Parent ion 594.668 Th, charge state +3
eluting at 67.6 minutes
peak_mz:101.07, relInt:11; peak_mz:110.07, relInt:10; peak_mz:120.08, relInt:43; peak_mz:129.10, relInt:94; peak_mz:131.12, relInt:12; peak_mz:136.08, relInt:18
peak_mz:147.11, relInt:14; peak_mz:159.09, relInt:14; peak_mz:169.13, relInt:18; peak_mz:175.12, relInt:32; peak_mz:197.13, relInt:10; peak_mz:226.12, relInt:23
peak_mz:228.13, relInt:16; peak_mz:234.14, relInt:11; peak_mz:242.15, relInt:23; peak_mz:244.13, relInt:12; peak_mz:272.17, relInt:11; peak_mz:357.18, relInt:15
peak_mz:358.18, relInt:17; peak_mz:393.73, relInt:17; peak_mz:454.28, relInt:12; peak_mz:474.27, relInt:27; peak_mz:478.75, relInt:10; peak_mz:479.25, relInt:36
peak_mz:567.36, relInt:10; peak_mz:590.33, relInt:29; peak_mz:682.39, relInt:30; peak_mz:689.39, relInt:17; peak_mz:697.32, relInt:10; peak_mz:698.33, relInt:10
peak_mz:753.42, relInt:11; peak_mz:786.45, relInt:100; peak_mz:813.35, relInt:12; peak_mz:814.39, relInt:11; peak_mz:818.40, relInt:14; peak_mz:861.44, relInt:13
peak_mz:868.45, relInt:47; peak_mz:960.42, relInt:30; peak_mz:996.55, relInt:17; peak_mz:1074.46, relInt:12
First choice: RTPVIDADKPVSSQLR - 99%
Mods: none
Bonds covered: 9 of 15
Species: Homo sapiens
Observed mass: 1780.982 Da
Residues whose order the peaks leave open: R1-V4, S12-L15
Explained peaks: 101.07 imm(Q), 175.12 y1, 393.73 y7++, 454.28 b4, 567.36 b5, 590.33 y5, 682.39 b6, 689.39 y6, 753.42 b7, 786.45 y7, 868.45 b8, 996.55 b9

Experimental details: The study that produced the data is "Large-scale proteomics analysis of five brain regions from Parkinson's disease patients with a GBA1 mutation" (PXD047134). Organism(s): Homo sapiens. Sample details: material: brain tissue; clinical group: idiopathic Parkinson's disease. Protease: trypsin. Fragmentation by HCD; spectra measured on Q Exactive HF.